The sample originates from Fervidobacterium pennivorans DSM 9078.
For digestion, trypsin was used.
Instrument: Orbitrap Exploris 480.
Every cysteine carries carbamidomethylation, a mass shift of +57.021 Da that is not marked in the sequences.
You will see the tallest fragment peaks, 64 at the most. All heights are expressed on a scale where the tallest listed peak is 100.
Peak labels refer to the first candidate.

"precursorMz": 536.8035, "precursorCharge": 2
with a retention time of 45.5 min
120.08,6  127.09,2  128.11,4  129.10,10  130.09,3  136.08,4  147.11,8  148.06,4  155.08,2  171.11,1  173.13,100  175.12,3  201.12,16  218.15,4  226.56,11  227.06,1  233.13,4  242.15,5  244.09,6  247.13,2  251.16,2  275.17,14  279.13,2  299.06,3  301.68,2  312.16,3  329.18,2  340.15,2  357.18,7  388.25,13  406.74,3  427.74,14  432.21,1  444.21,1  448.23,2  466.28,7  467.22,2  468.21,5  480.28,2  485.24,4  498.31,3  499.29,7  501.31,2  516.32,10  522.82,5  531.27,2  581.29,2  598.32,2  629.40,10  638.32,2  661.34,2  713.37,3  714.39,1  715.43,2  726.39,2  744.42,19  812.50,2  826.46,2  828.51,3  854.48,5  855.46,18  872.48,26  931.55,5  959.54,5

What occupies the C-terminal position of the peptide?
Lysine (K).

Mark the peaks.
ion	m/z
y1+ +K	147.11
y2+ +A	218.15
y3+ +G	275.17
y4+ +L	388.25
y5+ +Q	516.32
y6+ +I	629.40
y7+ +D	744.42
y8+ +Q	872.48
b2+ +SI	201.12
b3+ +Q	329.18
b4+ +D	444.21
b8+	855.46
y1-H2O+	129.10
y1-NH3+	130.09
y5-NH3+	499.29
y8-H2O+	854.48
y8-H2O++	427.74
b3-NH3+	312.16
a2+	173.13
LG internal	171.11
IQ internal	242.15
QD internal	244.09
IQD internal	357.18
QDIQ internal	485.24

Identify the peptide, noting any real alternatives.
SIQDIQLGAK, probability 99%

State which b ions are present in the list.
b2, b3, b4 and b8.